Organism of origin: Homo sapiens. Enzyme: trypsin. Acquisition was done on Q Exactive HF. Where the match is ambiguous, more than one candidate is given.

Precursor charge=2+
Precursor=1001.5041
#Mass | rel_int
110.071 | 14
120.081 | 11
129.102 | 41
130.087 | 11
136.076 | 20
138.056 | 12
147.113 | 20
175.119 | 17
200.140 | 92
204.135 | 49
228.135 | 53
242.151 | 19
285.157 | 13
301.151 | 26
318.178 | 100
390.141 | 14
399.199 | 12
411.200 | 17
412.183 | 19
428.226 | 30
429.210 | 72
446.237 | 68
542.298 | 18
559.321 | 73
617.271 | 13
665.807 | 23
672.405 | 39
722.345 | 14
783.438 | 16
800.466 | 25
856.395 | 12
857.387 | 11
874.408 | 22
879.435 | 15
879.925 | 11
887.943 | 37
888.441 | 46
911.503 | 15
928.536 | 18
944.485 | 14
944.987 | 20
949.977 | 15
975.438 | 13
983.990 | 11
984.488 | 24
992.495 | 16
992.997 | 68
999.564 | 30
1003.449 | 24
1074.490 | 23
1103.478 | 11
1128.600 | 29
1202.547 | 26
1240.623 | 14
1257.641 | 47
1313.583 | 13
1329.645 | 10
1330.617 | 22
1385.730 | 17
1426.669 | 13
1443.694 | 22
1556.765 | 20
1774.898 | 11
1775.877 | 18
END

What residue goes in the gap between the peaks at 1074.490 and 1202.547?
Gap: 128.057 | Match: glutamine (Q) | Residue mass: 128.059

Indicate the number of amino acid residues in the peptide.
17 residues.

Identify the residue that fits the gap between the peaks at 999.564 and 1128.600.
The match is glutamate (E): gap 129.036, residue mass 129.043.

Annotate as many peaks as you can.
147.113 y1 +K; 204.135 y2 +G; 318.178 y3 +N; 446.237 y4 +Q; 559.321 y5 +L; 672.405 y6 +L; 800.466 y7 +Q; 999.564 y9 +AQ; 1128.600 y10 +E; 1257.641 y11 +E; 1385.730 y12 +K; 887.943 y15²⁺ +GNW(+31.99); 944.485 y16²⁺ +L; 228.135 b2 +NL; 285.157 b3 +G; 399.199 b4 +N; 617.271 b5 +W(+31.99); 874.408 b7 +KE; 1003.449 b8 +E; 1074.490 b9 +A; 1202.547 b10 +Q; 1330.617 b11 +Q; 665.807 b11²⁺; 1443.694 b12 +L; 722.345 b12²⁺; 1556.765 b13 +L; 129.102 y1-H2O; 130.087 y1-NH3; 301.151 y3-NH3; 428.226 y4-H2O; 429.210 y4-NH3; 542.298 y5-NH3; 783.438 y7-NH3; 911.503 y8-NH3; 1240.623 y11-NH3; 879.435 y15-NH3²⁺; 856.395 b7-H2O; 857.387 b7-NH3; 1313.583 b11-NH3; 1426.669 b12-NH3; 200.140 a2; 992.495 parent-H2O²⁺; 992.997 parent-NH3²⁺; 242.151 int. QL; 390.141 int. GNW(+31.99); 888.441 y15²⁺ M+1; 944.987 y16²⁺ M+1

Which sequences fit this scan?
NLGNW(+31.99)KEEAQQLLQNGK 90%

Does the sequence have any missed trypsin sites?
No cut occurred after K6, so the count is 1.